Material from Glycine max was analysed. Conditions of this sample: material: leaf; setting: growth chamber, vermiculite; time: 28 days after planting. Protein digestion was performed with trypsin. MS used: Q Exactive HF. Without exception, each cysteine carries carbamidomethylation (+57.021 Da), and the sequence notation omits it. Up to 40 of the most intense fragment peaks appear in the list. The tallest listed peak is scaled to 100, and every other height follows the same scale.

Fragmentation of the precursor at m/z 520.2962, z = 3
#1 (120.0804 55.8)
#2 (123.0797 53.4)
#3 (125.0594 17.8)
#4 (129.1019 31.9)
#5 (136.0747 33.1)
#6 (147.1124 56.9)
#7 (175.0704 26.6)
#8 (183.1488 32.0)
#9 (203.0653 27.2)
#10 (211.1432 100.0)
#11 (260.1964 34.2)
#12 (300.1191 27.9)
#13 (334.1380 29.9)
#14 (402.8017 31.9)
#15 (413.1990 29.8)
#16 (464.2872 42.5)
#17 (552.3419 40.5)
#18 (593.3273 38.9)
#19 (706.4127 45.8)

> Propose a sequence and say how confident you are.
* DSPLLLDVLEGFLK (prob. 99%)

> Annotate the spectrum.
120.08 (immonium F) | 129.10 (y1-H2O) | 147.11 (y1) | 175.07 (a2) | 183.15 (PL-CO internal) | 203.07 (b2) | 211.14 (PL internal) | 260.20 (y2) | 300.12 (b3) | 334.14 (EGF internal) | 413.20 (b4) | 464.29 (y4) | 552.34 (PLLLD internal) | 593.33 (y5) | 706.41 (y6)

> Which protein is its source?
Uncharacterized protein (LOC100784351, I1LFH2), residues 128 to 141 (other genes whose proteins hold it: 3).